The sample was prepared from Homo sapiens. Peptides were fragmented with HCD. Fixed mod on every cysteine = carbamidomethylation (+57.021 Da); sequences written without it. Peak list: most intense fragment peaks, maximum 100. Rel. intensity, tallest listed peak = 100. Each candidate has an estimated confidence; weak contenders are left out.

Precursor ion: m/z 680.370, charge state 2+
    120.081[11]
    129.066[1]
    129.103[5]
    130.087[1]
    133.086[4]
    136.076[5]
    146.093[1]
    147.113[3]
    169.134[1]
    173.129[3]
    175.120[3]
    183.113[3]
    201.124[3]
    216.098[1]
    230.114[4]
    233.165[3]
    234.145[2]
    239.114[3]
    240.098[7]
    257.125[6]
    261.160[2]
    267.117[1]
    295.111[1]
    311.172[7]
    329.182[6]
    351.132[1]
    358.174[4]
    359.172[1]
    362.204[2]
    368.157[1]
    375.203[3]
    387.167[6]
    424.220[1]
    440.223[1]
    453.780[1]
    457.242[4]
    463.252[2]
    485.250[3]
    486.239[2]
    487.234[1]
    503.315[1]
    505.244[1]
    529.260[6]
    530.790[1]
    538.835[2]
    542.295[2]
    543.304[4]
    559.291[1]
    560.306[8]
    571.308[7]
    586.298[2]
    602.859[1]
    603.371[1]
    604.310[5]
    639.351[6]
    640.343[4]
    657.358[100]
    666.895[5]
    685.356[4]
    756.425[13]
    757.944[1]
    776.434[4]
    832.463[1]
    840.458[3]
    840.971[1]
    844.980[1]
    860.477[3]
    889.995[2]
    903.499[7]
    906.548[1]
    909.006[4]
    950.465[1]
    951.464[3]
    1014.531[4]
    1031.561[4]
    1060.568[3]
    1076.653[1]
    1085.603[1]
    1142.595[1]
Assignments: y6 at 657.36, y7 at 756.43, imm F at 120.08, y5 at 560.31, y8 at 903.50, y10-18^2 at 571.31, b3-18 at 311.17, y6-18 at 639.35, b3 at 329.18, QQ internal at 257.13, b5 at 604.31, y1-18 at 129.10, TQQ internal at 358.17, b4 at 457.24, TQ internal at 230.11, y9 at 1031.56, y9-17 at 1014.53, a2 at 173.13, b2-18 at 183.11, y1 at 147.11, QFV internal at 375.20, b2 at 201.12, b5-18 at 586.30, y3 at 362.20, y4 at 463.25, y2 at 234.15, y5-18 at 542.30, QS internal at 216.10, PPTQ internal at 424.22, y1-17 at 130.09, TQQF internal at 505.24, y10-17 at 1142.60
Top candidate: VTQQFVPPTQSK
Posterior probability: 99%
Lower-ranked matches: none in contention
Mods: none | Intensity explained: 68% | Cleavages seen: 10 of 11 | Protein match: YY1-associated factor 2 (YAF2, Q8IY57) | Residues: 64-75 | Order taken from the database: V1-T2